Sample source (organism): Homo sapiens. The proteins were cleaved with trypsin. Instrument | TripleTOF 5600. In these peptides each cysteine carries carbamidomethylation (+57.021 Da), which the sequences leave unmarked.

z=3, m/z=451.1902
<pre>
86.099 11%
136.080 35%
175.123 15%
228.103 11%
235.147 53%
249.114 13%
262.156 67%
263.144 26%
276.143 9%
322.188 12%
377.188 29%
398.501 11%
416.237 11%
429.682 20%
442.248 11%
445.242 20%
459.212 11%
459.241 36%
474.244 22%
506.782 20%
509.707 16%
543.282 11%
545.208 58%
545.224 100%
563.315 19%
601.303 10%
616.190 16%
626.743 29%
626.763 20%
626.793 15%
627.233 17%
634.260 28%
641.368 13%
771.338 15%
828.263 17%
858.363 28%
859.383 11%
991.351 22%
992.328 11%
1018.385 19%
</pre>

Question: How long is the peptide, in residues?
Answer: The peptide has 11 residues.

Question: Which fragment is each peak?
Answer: y2 +SR = 262.156, y5 +CPD = 634.260, y7 +SH = 858.363, y7++ = 429.682, y8 +C = 1018.385, y9++ +A = 545.208, y10++ +Y = 626.743, b2 +VY = 263.144, a2 = 235.147

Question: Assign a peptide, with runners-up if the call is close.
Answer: VYACSHCPDSR
Probability correct: 0.99

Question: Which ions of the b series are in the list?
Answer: b2.

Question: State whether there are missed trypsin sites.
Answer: No missed cleavages.

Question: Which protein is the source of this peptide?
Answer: Zinc finger protein 532 (ZNF532, Q9HCE3), residues 1084 to 1094.

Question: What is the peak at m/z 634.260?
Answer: m/z 634.260 corresponds to y5, i.e. the last 5 residues (CPDSR), charge 1+.